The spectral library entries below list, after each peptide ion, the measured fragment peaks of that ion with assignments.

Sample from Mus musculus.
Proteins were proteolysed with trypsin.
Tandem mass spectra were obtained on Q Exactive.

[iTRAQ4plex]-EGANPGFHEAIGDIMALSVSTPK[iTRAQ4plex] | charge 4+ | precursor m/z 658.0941
104.053 7 imm M
110.071 7 imm H
120.081 27 imm F
130.065 5
136.076 6
145.109 8 cleaved tag
159.092 8
159.112 5
175.119 6
201.123 3 LS internal
254.150 5
262.118 3
274.151 3 b1
291.214 17 y1
384.236 6
388.267 57 y2
389.228 5
397.230 3
397.733 3
398.233 17
457.271 3
457.770 19
470.767 4
471.268 5
471.768 28
477.731 4 b8^2+
489.315 6 y3
514.312 4
516.253 10 b4
528.310 7
540.326 9
542.251 15 b9^2+
571.355 3
576.348 18 y4
576.818 3
577.771 27 b10^2+
584.830 3
585.331 18
620.314 4
634.312 13 b11^2+
662.823 6 b12^2+
670.327 3 b6
670.426 4
675.413 5 y5
711.332 3 b13-H2O^2+
711.830 4 b13-NH3^2+
719.340 4
719.836 5
720.337 100 b13^2+
762.449 10 y6
762.881 11
776.879 31 b14^2+
795.459 10
801.429 3
816.399 6
817.388 6 b7
842.400 8 b15^2+
877.914 5 b16^2+
914.536 4
924.420 4
942.529 11
954.457 3 b8
1169.658 6
1170.691 6
ID confidence: confident, 99%

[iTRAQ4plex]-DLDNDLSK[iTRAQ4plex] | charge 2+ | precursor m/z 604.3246
110.071 9
136.076 5
145.109 30 cleaved tag
158.092 3
163.118 4
175.119 13
188.151 25
201.123 5 LS internal
215.139 5
228.182 10
230.077 4 DN internal
246.156 6
246.193 4
259.152 4
260.136 69 b1
274.153 5
291.215 100 y1
345.105 5 DND internal
345.225 7 a2
360.237 5 y2-H2O
362.252 17
373.220 13 b2
378.247 60 y2
388.267 3
389.179 12
404.298 12
416.262 8
431.237 3
458.187 3 LDND internal
460.217 14
473.321 5 y3-H2O
488.247 51 b3
491.246 3
491.331 63 y3
515.331 3
559.284 7
562.369 4
586.311 4
586.368 14
595.318 8 precursor-H2O^2+
595.812 11 precursor-NH3^2+
602.291 14 b4
606.359 16 y4
621.352 6
628.307 4
645.330 3
649.401 12
700.290 5 b5-NH3
703.375 5 y5-NH3
717.317 52 b5
720.402 35 y5
736.381 4
740.367 3
804.398 3
819.506 4
830.399 6 b6
835.429 19 y6
917.433 4 b7
934.536 4
948.513 20 y7
1045.537 6
1046.515 7
1062.544 3
1063.543 49
ID confidence: confident, 99%

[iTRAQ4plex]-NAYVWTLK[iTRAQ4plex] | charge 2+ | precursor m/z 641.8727
102.055 4
110.071 22
120.081 32
130.065 4
133.043 4
136.076 26 imm Y
145.108 29 cleaved tag
158.092 10
159.092 21 imm W
162.135 4
163.119 5
169.133 4
175.119 33
202.130 8
228.182 6
231.157 7 a1
235.107 6 AY internal
259.152 34 b1
284.196 8
286.154 5 VW internal
288.134 4 WT internal
291.215 100 y1
302.194 11 a2
318.123 7
330.189 42 b2
334.175 4 AYV internal
335.149 6
337.199 4
349.150 16
365.193 12
372.235 4
387.204 4 VWT internal
404.299 65 y2
448.232 14
450.283 7
461.321 5
465.258 47 a3
478.278 15
487.335 5 y3-H2O
493.253 80 b3
505.347 61 y3
559.265 5
564.328 10 a4
577.272 7
578.288 13
591.365 7
592.321 44 b4
673.415 7 y4-H2O
688.312 5
691.372 6
691.427 69 y4
734.408 5
778.401 5 b5
790.495 29 y5
804.457 10
861.441 6 b6-H2O
879.448 4 b6
917.537 4
953.557 12 y6
1024.595 14 y7
1080.599 4
1137.620 15
1138.634 39
1140.563 5
ID confidence: confident, 99%

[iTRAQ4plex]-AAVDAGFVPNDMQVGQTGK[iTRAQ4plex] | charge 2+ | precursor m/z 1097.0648
120.081 4 imm F
138.054 3
145.108 15 cleaved tag
175.119 6
178.213 3
188.151 10 a1
204.087 2
212.102 5 PN internal
216.146 22 b1
244.093 3 DAG internal
259.188 9 a2
276.134 4 AGF internal
287.183 56 b2
291.214 15 y1
327.130 24 PND internal
344.158 3 GQTG internal
348.236 30 y2
358.257 28 a3
365.146 3
386.253 46 b3
403.276 4
430.175 2
431.275 3 y3-H2O
438.162 3
449.284 31 y3
458.169 6 PNDM internal
475.197 7
500.278 3
501.279 100 b4
558.326 4
560.315 9 y4-NH3
568.214 3
569.202 4
572.316 34 b5
577.344 7 y4
586.228 13 PNDMQ internal
611.330 4 b6-H2O
616.351 4 y5-H2O
617.335 4 y5-NH3
629.337 91 b6
634.364 53 y5
664.410 2
667.285 3
685.296 10 PNDMQV internal
715.426 3 y6-H2O
733.434 23 y6
748.411 39 a7
771.006 3
776.407 33 b7
777.330 4
795.337 5
844.468 8 y7-NH3
861.494 6 y7
875.476 12 b8
982.445 2
992.533 12 y8
1074.892 3
1090.536 3 y9-NH3
1093.443 3
1107.558 5 y9
1204.570 3 y10-NH3
1301.632 5 y11-NH3
1318.651 18 y11
1418.731 2
ID confidence: confident, 99%